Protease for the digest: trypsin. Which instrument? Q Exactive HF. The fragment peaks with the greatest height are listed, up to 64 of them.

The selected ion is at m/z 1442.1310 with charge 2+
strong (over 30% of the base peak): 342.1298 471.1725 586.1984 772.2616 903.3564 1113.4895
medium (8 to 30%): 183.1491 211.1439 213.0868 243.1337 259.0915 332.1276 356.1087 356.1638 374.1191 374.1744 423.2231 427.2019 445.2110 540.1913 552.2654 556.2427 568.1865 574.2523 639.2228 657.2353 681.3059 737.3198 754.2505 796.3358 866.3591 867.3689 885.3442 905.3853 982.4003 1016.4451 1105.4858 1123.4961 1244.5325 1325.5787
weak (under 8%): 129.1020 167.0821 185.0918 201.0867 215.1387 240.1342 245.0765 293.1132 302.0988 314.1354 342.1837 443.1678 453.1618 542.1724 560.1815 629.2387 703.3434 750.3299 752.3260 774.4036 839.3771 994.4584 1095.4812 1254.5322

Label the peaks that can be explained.
215.14 (a2) | 243.13 (b2) | 302.10 (internal DAD) | 332.13 (internal MAE) | 342.13 (internal PDE) | 342.18 (internal MPL) | 356.11 (internal DEE-H2O) | 356.16 (b3-H2O) | 374.12 (internal DEE) | 374.17 (b3) | 423.22 (internal PLPD) | 427.20 (b4-H2O) | 445.21 (b4) | 471.17 (internal PDEE) | 552.27 (internal PLPDE) | 556.24 (b5-H2O) | 574.25 (b5) | 586.20 (internal PDEED) | 657.24 (internal PDEEDA) | 681.31 (internal PLPDEE) | 737.32 (b6) | 866.36 (b7) | 885.34 (y8-H2O) | 903.36 (y8) | 994.46 (b8) | 1016.45 (y9) | 1095.48 (y10-H2O) | 1105.49 (b9-H2O) | 1113.49 (y10) | 1123.50 (b9) | 1244.53 (y11) | 1254.53 (b10) | 1325.58 (b11)

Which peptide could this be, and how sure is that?
ELMAEYEKEMATAAAMPLPDEEDADL
ID confidence: 99%

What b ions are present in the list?
b2, b3, b4, b5, b6, b7, b8, b9, b10 and b11.

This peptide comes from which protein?
GTP-binding nuclear protein (IFM46972_00874, A0A8H3N8G0, Aspergillus udagawae), residues 195 to 220; number of other genes with the same peptide: 5.

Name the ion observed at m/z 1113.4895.
The signal at m/z 1113.4895 is annotated y10: the last 10 residues (PLPDEEDADL), charge 1+.